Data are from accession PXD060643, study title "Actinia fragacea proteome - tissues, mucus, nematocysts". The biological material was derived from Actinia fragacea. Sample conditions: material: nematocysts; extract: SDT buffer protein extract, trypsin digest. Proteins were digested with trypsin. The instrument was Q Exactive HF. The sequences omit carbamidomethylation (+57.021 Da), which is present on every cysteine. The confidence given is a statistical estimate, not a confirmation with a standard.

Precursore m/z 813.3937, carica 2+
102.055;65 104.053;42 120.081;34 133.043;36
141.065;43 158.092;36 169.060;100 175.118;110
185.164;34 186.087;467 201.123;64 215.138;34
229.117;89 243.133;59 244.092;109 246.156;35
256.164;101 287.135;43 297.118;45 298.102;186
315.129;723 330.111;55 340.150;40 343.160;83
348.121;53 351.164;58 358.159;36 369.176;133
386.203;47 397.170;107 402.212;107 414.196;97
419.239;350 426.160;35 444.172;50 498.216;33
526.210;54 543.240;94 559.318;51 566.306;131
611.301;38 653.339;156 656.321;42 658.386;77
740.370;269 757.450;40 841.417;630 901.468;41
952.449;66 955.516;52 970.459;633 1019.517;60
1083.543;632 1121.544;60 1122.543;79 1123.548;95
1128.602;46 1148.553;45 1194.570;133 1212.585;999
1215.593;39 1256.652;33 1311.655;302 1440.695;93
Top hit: ANEVELETSSFPFR, 99%
PTMs: none
Monoisotopic mass: 1624.7733 Da
Mass error: -0.3 ppm
Explained intensity: 83%
Protein: FAD-linked oxidoreductase DDB_G0289697-like (LOC116302398, A0A6P8IKQ8)
Observed mass: 1624.773 Da
Residues the ladder does not order: A1-N2, P12-F13
Peak annotations: y10 = 1212.585 | b3 = 315.129 | y8 = 970.459 | y9 = 1083.543 | y7 = 841.417 | b2 = 186.087 | y3 = 419.239 | y11 = 1311.655 | y6 = 740.370 | b3-NH3 = 298.102 | y5 = 653.339 | y10-H2O = 1194.570 | y4 = 566.306 | y1 = 175.118 | NE internal = 244.092 | y3-NH3 = 402.212 | b4-NH3 = 397.170 | b2-NH3 = 169.060 | b4 = 414.196 | b5 = 543.240 | y12 = 1440.695 | EV internal = 229.117 | NEV internal = 343.160 | y8-H2O = 952.449 | imm(E) = 102.055 | EV-CO internal = 201.123 | EL internal = 243.133 | b5-NH3 = 526.210 | a4 = 386.203 | b3-H2O = 297.118 | a3 = 287.135 | b6 = 656.321 | EVE-H2O internal = 340.150 | a2 = 158.092 | EVE internal = 358.159 | imm(F) = 120.081 | EL-CO internal = 215.138